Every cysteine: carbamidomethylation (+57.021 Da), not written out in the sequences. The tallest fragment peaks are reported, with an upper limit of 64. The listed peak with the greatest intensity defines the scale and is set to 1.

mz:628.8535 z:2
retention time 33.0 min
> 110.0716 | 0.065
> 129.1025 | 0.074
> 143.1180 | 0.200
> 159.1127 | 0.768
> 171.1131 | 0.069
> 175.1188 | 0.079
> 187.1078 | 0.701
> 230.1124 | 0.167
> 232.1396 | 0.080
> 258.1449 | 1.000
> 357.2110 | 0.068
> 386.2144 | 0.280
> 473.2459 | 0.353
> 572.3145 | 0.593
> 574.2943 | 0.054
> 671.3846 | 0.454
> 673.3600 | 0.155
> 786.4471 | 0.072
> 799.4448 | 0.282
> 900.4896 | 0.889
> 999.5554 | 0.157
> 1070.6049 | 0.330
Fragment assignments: y1 +R at 175.12 | y2 +G at 232.14 | y4 +GP at 386.21 | y5 +S at 473.25 | y6 +V at 572.31 | y7 +V at 671.38 | y8 +Q at 799.44 | y9 +T at 900.49 | y10 +V at 999.56 | b2 +SV at 187.11 | b3 +A at 258.14 | b4 +V at 357.21 | a2 at 159.11 | internal VA-CO at 143.12 | internal VA at 171.11 | internal TQ at 230.11
Rank 1: SVAVTQVVSGPGR (99%)
Molecular formula: C53H93N17O18
Matched intensity: 89%
Neutral mass: 1255.692 Da

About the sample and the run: Sample: Microbacterium sp. Experimental condition: strain: HG3. Protease used: trypsin. The instrument in this experiment was Q Exactive HF.